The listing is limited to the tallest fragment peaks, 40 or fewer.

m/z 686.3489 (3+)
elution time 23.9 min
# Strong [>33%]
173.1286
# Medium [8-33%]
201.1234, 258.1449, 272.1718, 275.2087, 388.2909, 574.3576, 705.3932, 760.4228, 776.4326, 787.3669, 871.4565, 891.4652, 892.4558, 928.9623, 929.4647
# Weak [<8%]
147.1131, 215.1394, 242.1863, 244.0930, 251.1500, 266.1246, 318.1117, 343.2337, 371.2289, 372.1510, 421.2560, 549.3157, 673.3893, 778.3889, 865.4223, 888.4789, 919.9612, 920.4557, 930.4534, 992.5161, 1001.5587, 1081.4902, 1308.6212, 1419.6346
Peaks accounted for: 147.1131: y1+ +K, 275.2087: y2+ +K, 388.2909: y3+ +I, 574.3576: y5+ +GE, 705.3932: y6+ +M, 776.4326: y7+ +A, 891.4652: y8+ +D, 992.5161: y9+ +T, 1308.6212: y12+ +DNS, 787.3669: y14++ +HQ, 928.9623: y17++ +GLI, 201.1234: b2+ +SI, 258.1449: b3+ +G, 371.2289: b4+ +L, 1419.6346: y13-NH3+, 919.9612: y17-H2O++, 920.4557: y17-NH3++, 173.1286: a2+, 343.2337: a4+, 242.1863: internal-IK, 244.0930: internal-QD, 251.1500: internal-IH, 266.1246: internal-HQ, 318.1117: internal-DAM, 421.2560: internal-GLIH, 929.4647: y17++ 13C
Sequences that fit:
- SIGLIHQDNSTDAMGEIKK (99%)
Formula: C86H145N25O31S
Theoretical neutral mass: 2056.0259 Da
Precursor mass error: -0.5 ppm
Explained intensity: 78%
Precursor neutral mass: 2056.025 Da

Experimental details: The sample originates from Salmonella enterica subsp. enterica serovar Cerro. Sample details: strain: Cerro 87; material: cell lysate pull-down; medium: LB; treatment: PT-modified DNA probe B12 pull-down. Digestion was done with trypsin. Tandem mass spectra were obtained on Q Exactive.